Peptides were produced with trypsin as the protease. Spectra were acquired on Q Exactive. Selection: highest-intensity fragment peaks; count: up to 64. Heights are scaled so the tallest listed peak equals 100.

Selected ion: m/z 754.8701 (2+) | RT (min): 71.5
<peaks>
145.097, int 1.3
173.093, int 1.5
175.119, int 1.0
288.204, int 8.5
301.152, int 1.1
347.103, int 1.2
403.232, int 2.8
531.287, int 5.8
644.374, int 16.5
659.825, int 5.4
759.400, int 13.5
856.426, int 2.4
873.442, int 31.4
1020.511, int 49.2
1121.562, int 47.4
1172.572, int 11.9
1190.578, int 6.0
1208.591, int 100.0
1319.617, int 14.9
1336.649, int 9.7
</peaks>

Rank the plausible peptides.
TAQSTFNDLQDLR, very high

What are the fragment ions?
145.10	a2
173.09	b2
175.12	y1
288.20	y2
301.15	b3
403.23	y3
531.29	y4
644.37	y5
659.83	y11-H2O++
759.40	y6
873.44	y7
1020.51	y8
1121.56	y9
1190.58	y10-H2O
1208.59	y10
1319.62	y11-NH3
1336.65	y11

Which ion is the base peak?
The signal at m/z 1208.591 corresponds to y10, namely the last 10 residues (STFNDLQDLR), charge 1+.

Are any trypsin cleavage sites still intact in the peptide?
No missed cleavages.

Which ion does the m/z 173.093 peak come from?
m/z 173.093 is assigned as b2, that is, the first 2 residues (TA), charge 1+.

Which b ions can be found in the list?
b2 and b3.